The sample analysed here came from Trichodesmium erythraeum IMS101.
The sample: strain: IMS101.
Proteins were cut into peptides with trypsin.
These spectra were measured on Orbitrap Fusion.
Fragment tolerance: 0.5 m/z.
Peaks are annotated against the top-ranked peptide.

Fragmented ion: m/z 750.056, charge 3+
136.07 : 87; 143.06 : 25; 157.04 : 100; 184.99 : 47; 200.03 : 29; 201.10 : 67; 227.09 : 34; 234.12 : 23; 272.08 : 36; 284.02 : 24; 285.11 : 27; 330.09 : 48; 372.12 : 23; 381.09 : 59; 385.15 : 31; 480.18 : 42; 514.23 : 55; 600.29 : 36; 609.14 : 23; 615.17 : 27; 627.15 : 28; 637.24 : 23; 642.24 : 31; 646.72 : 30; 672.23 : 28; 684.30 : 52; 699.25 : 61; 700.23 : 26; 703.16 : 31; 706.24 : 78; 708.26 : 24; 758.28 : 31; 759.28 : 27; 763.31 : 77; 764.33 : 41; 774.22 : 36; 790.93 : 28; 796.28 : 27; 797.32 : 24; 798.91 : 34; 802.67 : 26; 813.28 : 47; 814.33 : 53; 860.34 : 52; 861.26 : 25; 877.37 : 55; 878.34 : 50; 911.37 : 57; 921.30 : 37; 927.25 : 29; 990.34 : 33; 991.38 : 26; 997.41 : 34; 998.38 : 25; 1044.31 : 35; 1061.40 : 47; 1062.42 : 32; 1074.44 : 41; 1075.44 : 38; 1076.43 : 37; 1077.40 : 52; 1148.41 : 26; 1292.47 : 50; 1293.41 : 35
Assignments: 234.12 is y2; 381.09 is y3; 480.18 is y4; 609.14 is y5; 706.24 is y6; 763.31 is y7; 877.37 is y8; 990.34 is y9; 1061.40 is y10; 997.41 is y18++; 184.99 is b2; 385.15 is b4; 514.23 is b5; 627.15 is b6; 684.30 is b7; 911.37 is b9; 1074.44 is b10; 157.04 is a2; 136.07 is imm Y; 764.33 is y7 13C; 991.38 is y9 13C; 1062.42 is y10 13C
Peptide call: AIAEELGLNYIAINGPEVM(+15.99)SK
Estimated confidence: 0.99
Mods: oxidation on M19
Chemical formula: C99H162N24O33S
Backbone bonds with an ion: 17 of 20
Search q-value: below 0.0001
Protein match: Vesicle-fusing ATPase (Tery_2337, Q112L7)
Position in protein: 158-178
Protein's organism: Trichodesmium erythraeum
Observed mass: 2247.146 Da